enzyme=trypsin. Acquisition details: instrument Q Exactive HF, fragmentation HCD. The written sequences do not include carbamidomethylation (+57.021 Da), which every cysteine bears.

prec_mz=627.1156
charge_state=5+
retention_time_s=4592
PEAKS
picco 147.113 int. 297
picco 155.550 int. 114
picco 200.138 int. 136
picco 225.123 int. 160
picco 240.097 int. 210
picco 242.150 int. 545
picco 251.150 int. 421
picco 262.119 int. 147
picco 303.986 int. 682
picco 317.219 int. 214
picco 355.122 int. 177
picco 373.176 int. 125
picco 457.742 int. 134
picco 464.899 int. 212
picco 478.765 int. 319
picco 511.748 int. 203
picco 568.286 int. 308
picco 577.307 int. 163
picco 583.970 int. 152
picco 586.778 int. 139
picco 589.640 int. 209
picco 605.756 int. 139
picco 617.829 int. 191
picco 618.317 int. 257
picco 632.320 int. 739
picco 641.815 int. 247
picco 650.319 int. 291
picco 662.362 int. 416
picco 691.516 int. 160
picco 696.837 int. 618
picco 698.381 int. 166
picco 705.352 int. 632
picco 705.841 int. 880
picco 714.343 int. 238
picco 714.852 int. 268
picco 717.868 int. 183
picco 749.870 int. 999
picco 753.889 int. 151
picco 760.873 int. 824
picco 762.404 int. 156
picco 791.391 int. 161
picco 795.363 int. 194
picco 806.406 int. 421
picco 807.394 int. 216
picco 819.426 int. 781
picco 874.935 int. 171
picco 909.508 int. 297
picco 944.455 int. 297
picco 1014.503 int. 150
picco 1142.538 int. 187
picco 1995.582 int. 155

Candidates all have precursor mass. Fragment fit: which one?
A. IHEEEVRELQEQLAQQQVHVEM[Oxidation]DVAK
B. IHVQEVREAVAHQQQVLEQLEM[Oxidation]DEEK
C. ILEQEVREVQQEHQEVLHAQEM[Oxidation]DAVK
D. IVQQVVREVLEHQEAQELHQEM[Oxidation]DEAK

A; IHEEEVRELQEQLAQQQVHVEM[Oxidation]DVAK.

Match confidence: 0.99
Fragment assignments: 147.113 = y1+, 317.219 = y3+, 807.394 = y7+, 944.455 = y8+, 650.319 = y11++, 714.343 = y12++, 749.870 = y13++, 806.406 = y14++, 251.150 = b2+, 511.748 = b8++, 568.286 = b9++, 632.320 = b10++, 696.837 = b11++, 464.899 = b11+++, 760.873 = b12++, 200.138 = y2-H2O+, 641.815 = y11-NH3++, 705.352 = y12-H2O++, 705.841 = y12-NH3++, 717.868 = y13-CH4SO++, 242.150 = int LQ